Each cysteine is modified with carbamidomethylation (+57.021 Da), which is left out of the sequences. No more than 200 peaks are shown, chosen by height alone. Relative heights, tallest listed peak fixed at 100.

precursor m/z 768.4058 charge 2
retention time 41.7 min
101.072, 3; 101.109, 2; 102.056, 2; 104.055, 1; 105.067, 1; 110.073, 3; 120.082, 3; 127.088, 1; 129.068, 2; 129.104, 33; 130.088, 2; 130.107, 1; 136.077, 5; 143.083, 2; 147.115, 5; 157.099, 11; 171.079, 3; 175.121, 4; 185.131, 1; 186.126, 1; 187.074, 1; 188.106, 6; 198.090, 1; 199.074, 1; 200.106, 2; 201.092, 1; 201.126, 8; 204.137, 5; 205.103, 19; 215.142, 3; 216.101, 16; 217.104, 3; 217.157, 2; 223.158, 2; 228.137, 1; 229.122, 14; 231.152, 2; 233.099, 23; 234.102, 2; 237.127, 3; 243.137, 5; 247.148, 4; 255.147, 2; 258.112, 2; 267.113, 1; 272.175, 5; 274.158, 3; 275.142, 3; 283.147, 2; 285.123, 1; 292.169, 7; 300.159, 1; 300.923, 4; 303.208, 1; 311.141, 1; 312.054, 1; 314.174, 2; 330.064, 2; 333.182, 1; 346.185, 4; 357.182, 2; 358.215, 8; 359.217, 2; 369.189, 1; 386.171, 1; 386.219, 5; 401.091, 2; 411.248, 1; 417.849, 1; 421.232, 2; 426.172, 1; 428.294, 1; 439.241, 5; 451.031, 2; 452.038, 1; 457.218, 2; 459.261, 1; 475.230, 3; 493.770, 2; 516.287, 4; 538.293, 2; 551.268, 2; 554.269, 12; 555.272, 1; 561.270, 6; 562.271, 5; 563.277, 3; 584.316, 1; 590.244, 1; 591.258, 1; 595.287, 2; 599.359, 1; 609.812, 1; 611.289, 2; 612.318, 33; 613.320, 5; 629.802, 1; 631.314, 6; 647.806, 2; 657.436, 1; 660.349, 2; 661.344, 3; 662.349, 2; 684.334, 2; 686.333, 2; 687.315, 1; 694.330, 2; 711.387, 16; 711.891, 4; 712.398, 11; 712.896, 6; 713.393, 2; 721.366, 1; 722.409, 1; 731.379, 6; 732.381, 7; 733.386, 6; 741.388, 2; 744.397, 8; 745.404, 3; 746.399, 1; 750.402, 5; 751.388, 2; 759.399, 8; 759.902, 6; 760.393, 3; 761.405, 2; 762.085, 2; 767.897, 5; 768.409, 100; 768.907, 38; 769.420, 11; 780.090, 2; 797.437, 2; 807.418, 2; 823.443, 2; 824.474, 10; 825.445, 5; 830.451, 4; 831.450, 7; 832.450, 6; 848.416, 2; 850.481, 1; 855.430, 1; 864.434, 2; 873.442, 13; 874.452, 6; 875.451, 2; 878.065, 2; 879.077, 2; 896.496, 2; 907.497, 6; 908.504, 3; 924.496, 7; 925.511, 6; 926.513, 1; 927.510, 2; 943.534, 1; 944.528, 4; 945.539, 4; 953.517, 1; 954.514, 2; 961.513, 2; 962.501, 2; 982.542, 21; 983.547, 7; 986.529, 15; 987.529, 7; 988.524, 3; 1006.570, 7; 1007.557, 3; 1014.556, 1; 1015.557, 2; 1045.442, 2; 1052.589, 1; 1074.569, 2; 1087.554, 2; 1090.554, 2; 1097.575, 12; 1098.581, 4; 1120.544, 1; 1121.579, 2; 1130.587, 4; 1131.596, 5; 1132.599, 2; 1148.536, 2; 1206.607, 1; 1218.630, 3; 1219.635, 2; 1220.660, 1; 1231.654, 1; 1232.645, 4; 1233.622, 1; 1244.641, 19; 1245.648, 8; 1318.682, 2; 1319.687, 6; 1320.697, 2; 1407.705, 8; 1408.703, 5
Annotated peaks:
precursor++	768.41
precursor++ M+1	768.91
y5	612.32
y9	982.54
y11	1244.64
y6	711.39
b4	554.27
y10	1097.58
y7	824.47
y11 M+1	1245.65
precursor-H2O++	759.40
y12	1407.71
b8	924.50
b2	292.17
y9 M+1	983.55
precursor-H2O++ M+1	759.90
y5 M+1	613.32
y3	386.22
y12 M+1	1408.70
b3	439.24
immonium Y	136.08
y2	272.18
y1	175.12
y10 M+1	1098.58
immonium F	120.08
b2-H2O	274.16
b2-NH3	275.14
a1	101.11
b3-H2O	421.23
b6-H2O	694.33
immonium E	102.06
y2-NH3	255.15
b7-H2O	807.42
a8	896.50
y5-NH3	595.29
b5	611.29
y3-NH3	369.19
internal-YFD	426.17
a3	411.25
b4 M+1	555.27
Best match: KYFDGTIVPENPR, probability 0.99
PTMs: none; Error: +12.4 ppm; Intensity explained: 40%; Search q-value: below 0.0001; Source protein: Alanine--tRNA ligase (alaS, A0AAW8RDL1); Residues: 50-62; Organism: Carnobacterium divergens; Order not shown by the fragments: P9-E10
Likely co-fragmented peptide: NTSTGEIVAVGEEAR (2+, m/z 766.89): b2 216.10, y5 561.27, b6 590.24, y7 731.38, y8 830.45, b9 873.44, y9 943.53

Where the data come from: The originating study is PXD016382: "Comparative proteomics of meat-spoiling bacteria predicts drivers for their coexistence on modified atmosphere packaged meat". Recorded for this sample: material: bacterial cells; medium: meat simulation medium; time: exponential growth phase. Proteolysis was carried out with trypsin. Instrument: Q Exactive HF-X (fragmentation by HCD).